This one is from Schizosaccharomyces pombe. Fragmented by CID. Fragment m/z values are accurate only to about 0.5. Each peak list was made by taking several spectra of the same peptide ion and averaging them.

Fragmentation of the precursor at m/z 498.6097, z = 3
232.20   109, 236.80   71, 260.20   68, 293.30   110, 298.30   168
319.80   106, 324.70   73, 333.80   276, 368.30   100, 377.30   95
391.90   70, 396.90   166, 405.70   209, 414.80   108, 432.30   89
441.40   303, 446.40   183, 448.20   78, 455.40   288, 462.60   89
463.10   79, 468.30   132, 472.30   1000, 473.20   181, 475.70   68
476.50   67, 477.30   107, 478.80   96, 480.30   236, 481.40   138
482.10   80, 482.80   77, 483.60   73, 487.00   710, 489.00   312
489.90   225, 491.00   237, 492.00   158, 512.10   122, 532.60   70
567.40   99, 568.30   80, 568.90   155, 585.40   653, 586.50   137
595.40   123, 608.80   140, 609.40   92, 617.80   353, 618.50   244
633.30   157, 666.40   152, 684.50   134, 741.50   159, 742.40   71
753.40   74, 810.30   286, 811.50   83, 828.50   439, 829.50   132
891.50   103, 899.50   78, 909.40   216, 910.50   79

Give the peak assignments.
472.30 is y4; 236.80 is y4^2+; 585.40 is y5; 293.30 is y5^2+; 684.50 is y6; 741.50 is y7; 828.50 is y8; 414.80 is y8^2+; 899.50 is y9; 617.80 is y12^2+; 260.20 is b2; 595.40 is b5; 298.30 is b5^2+; 666.40 is b6; 333.80 is b6^2+; 753.40 is b7; 377.30 is b7^2+; 405.70 is b8^2+; 909.40 is b9; 455.40 is b9^2+; 512.10 is b10^2+; 441.40 is y9-H2O^2+; 396.90 is b8-H2O^2+; 891.50 is b9-H2O; 446.40 is b9-H2O^2+; 232.20 is a2; 468.30 is a4; 473.20 is y4 M+1; 586.50 is y5 M+1; 742.40 is y7 M+1; 829.50 is y8 M+1; 910.50 is b9 M+1

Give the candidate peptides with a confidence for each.
C(+57.02)VVHVASGVLPLDK (prob. 99%)

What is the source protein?
ATP-dependent RNA helicase dbp9 (dbp9, O60080), residues 151 to 164.

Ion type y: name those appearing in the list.
y4, y5, y6, y7, y8, y9 and y12.

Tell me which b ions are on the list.
b2, b5, b6, b7, b8, b9 and b10.